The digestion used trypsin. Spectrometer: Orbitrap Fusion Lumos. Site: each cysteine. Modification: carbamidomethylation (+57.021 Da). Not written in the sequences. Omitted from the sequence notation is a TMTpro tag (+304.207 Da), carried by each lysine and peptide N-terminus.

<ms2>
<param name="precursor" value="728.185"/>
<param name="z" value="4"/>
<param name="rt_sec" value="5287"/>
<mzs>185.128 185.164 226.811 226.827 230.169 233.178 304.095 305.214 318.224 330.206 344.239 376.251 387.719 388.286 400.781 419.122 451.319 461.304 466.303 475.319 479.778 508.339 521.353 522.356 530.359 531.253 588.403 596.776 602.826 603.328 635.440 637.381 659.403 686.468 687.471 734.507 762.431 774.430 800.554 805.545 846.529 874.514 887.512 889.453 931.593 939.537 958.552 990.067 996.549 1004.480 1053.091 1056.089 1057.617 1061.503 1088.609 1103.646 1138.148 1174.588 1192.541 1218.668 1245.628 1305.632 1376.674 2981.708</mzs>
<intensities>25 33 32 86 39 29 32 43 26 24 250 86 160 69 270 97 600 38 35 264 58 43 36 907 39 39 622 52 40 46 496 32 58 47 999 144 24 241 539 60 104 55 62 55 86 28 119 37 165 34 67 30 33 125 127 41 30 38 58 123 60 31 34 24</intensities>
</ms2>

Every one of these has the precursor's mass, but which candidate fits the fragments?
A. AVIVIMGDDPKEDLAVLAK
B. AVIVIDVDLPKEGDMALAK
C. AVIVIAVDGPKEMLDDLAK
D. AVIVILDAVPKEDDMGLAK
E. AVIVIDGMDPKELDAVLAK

Selected: A, AVIVIMGDDPKEDLAVLAK. Series b and y, matched ions: 21 for A, 10 for B, 10 for C, 10 for D and 18 for E.

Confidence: 99%
Peak annotations: 185.128 int. LA, 304.095 int. MGD, 305.214 intact tag, 318.224 y(3)^2+, 376.251 b(1), 419.122 int. MGDD, 451.319 y(1), 475.319 b(2), 522.356 y(2), 530.359 int. PK, 588.403 b(3), 635.440 y(3), 659.403 int. PKE, 687.471 b(4), 734.507 y(4), 774.430 int. DPKE, 800.554 b(5), 805.545 y(5), 846.529 y(10)^2+, 874.514 b(11)^2+, 887.512 int. PKEDL, 931.593 b(6), 958.552 int. PKEDLA, 990.067 y(13)^2+, 996.549 b(13)^2+, 1053.091 b(14)^2+, 1088.609 b(15)^2+, 1103.646 b(8), 1138.148 b(16)^2+, 1218.668 b(9)